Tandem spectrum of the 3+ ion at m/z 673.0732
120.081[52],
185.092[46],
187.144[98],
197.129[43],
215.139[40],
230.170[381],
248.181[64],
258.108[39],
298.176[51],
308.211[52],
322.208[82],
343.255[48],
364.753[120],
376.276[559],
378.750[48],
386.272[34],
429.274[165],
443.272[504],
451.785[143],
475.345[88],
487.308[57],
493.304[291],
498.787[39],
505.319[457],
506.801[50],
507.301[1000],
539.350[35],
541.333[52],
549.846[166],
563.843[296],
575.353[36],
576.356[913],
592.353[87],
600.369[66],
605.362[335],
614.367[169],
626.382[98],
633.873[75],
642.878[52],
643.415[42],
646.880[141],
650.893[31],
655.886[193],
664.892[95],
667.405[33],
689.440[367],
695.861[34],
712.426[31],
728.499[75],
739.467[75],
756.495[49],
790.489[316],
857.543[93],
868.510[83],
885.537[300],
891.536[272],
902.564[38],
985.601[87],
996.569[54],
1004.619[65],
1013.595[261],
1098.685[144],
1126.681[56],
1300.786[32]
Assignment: (tmt)-RGLSIEQLTTLAEK(tmt) - 0.99
Chemical formula: C83[13C]8H159N21[15N]2O27
Calculated monoisotopic mass: 2016.1985 Da
Intensity explained: 82%
Backbone bonds with an ion: 11 of 13
Taxon: Homo sapiens
Stretches of unproven order: G2-S4
Marked peaks:
376.28	y1+
505.32	y2+
576.36	y3+
689.44	y4+
790.49	y5+
891.54	y6+
1004.62	y7+
386.27	b1+
643.42	b4+
322.21	b4++
756.50	b5+
378.75	b5++
885.54	b6+
443.27	b6++
1013.60	b7+
507.30	b7++
1126.68	b8+
563.84	b8++
614.37	b9++
664.89	b10++
487.31	y2-H2O+
539.35	b3-NH3+
626.38	b4-NH3+
739.47	b5-NH3+
868.51	b6-NH3+
996.57	b7-NH3+
498.79	b7-NH3++
605.36	b9-H2O++
655.89	b10-H2O++
712.43	b11-H2O++
728.50	a5+
857.54	a6+
985.60	a7+
1098.69	a8+
667.41	precursor-NH3+++
187.14	internal LT-CO
197.13	internal LT-H2O
215.14	internal LT
258.11	internal EQ
429.27	internal LTTL
230.17	tag ion

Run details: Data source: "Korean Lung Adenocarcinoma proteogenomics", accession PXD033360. Sample organism: Homo sapiens. Experimental condition: material: lung tissue; clinical group: never-smoker lung adenocarcinoma without EGFR or ALK alteration; extract: tryptic peptides, high-pH reversed-phase fraction, global proteome; fraction: 10. Cleaved with trypsin. The measurements used Q Exactive as the mass spectrometer and HCD for fragmentation.